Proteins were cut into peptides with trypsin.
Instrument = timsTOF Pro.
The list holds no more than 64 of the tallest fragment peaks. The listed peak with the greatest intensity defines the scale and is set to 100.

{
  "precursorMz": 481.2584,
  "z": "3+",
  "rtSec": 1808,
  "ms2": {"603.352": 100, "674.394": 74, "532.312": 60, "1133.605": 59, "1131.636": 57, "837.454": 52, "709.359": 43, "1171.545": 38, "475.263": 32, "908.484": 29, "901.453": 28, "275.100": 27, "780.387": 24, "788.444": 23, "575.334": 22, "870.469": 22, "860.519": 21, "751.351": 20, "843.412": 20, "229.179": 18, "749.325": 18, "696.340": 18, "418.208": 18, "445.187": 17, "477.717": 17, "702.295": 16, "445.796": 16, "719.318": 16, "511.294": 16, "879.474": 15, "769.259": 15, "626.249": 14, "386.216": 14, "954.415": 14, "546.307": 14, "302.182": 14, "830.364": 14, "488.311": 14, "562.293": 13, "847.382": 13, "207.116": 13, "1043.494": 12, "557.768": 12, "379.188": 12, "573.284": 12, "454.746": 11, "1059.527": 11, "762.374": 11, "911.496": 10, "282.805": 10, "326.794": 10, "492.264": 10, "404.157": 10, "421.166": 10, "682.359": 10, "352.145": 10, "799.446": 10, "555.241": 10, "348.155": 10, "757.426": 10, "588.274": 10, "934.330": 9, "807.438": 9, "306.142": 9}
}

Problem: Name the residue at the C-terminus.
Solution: Lysine, symbol K.

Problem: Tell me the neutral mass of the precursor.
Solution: 1440.753 Da [(m/z − 1.00728) × 3].

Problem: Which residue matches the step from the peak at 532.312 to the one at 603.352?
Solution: The peaks are 71.040 apart, matching alanine (A) with residue mass 71.037.

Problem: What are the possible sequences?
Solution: EYQLAYAASAARK
Certainty: 90%

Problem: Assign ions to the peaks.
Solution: 532.312 is y5+ | 603.352 is y6+ | 302.182 is y6++ | 674.394 is y7+ | 837.454 is y8+ | 908.484 is y9+ | 454.746 is y9++ | 511.294 is y10++ | 421.166 is b3+ | 1131.636 is y11-H2O+ | 275.100 is b2-H2O+ | 588.274 is b5-NH3+ | 306.142 is internal AYA

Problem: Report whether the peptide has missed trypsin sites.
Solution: 1, after R12.

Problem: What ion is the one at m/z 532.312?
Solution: For m/z 532.312, the assignment is y5+: the last 5 residues (SAARK), charge 1+.

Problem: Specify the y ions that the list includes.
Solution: y5, y6, y7, y8, y9 and y10.